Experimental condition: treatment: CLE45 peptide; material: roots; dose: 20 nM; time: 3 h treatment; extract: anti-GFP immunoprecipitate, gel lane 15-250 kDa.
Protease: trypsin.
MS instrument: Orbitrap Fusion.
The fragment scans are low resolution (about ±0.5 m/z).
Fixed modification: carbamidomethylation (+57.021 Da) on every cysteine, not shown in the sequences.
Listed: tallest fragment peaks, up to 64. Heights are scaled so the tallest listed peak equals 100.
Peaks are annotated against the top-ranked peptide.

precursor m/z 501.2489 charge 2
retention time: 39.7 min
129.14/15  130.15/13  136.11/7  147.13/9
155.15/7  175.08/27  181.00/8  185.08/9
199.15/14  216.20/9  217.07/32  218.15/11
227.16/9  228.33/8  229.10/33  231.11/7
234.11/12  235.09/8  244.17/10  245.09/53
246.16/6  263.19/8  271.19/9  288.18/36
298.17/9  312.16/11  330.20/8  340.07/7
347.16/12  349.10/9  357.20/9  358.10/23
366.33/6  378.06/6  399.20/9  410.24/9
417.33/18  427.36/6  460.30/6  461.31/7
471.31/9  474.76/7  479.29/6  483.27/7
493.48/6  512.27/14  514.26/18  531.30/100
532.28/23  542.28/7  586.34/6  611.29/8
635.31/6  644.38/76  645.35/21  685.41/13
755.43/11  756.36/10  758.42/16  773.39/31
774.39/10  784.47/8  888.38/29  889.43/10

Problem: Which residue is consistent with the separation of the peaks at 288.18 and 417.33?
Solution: Observed 129.15, residue mass 129.04, matched to glutamate (E).

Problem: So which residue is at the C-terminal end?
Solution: Arginine, R.

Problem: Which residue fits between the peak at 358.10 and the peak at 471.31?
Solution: Gap: 113.21 | Match: leucine or isoleucine (L/I) | Residue mass: 113.08

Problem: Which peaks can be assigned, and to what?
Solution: 175.08 [y1 +R], 288.18 [y2 +I], 417.33 [y3 +E], 531.30 [y4 +N], 644.38 [y5 +I], 773.39 [y6 +E], 888.38 [y7 +D], 229.10 [b2 +[Acetyl]-AD], 358.10 [b3 +E], 471.31 [b4 +I], 271.19 [y2-NH3], 399.20 [y3-H2O], 514.26 [y4-NH3], 755.43 [y6-H2O], 340.07 [b3-H2O], 330.20 [a3], 532.28 [y4 iso1], 645.35 [y5 iso1], 774.39 [y6 iso1], 889.43 [y7 iso1]

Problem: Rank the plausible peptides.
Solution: [Acetyl]-ADEINEIR [99%]

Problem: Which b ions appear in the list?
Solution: b2, b3 and b4.

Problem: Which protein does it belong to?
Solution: Eukaryotic translation initiation factor 2 subunit beta (EIF2B, Q41969), residues 2 to 9; the same sequence is also encoded elsewhere (other genes: 1).

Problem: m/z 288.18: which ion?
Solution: The peak at m/z 288.18 is assigned to y2, which represents the last 2 residues (IR), charge 1+.

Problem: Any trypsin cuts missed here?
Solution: Missed sites: 0.